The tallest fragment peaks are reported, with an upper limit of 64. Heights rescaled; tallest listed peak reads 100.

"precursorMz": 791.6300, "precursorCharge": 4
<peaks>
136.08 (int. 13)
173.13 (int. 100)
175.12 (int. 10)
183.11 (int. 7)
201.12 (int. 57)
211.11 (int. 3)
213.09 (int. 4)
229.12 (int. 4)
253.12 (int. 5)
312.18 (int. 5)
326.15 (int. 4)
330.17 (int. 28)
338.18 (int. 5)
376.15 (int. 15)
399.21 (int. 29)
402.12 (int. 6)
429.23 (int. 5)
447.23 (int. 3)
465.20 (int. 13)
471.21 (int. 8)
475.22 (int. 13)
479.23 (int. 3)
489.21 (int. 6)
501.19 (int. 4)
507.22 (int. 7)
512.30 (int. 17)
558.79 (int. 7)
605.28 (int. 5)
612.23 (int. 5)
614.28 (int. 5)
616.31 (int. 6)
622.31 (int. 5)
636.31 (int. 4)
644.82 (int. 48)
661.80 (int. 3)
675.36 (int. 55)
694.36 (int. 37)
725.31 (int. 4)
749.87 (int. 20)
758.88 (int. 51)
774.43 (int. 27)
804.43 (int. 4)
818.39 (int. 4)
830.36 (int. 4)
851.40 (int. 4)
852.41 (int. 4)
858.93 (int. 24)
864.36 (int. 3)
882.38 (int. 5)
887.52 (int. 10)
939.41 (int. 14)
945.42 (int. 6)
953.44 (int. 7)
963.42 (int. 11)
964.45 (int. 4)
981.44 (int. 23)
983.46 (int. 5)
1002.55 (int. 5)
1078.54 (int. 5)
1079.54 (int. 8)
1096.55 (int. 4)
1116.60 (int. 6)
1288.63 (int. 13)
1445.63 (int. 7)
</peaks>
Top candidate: (ac)-DYMFQDLHNLKSLEVGDNDLVYISHR
Confidence: 90%
Mods: acetylation on the N-terminus; Elemental formula: C140H211N37O45S; Calculated mass: 3162.5080 Da; Protein match: Leucine-rich repeat and immunoglobulin-like domain-containing nogo receptor-interacting protein 2 (LINGO2, Q7L985); Location: 146-171; Neutral mass: 3162.491 Da; Residues the ladder does not order: D1-K11, S12-L13
Peak labels: immonium Y = 136.08, SL-CO internal = 173.13, y1 = 175.12, SL-H2O internal = 183.11, SL internal = 201.12, DL internal = 229.12, y2 = 312.18, SLE internal = 330.17, y5^2+ = 338.18, y3 = 399.21, GDND internal = 402.12, SLEV internal = 429.23, y4 = 512.30, y9^2+ = 558.79, y10^2+ = 616.31, y11-NH3^2+ = 636.31, y11^2+ = 644.82, y5 = 675.36, y12^2+ = 694.36, y13-H2O^2+ = 749.87, y13^2+ = 758.88, y6 = 774.43, y15^2+ = 858.93, y7 = 887.52, y8 = 1002.55, y19-NH3^2+ = 1096.55, y11 = 1288.63

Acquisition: Species: Homo sapiens. Note that fragmentation was by HCD.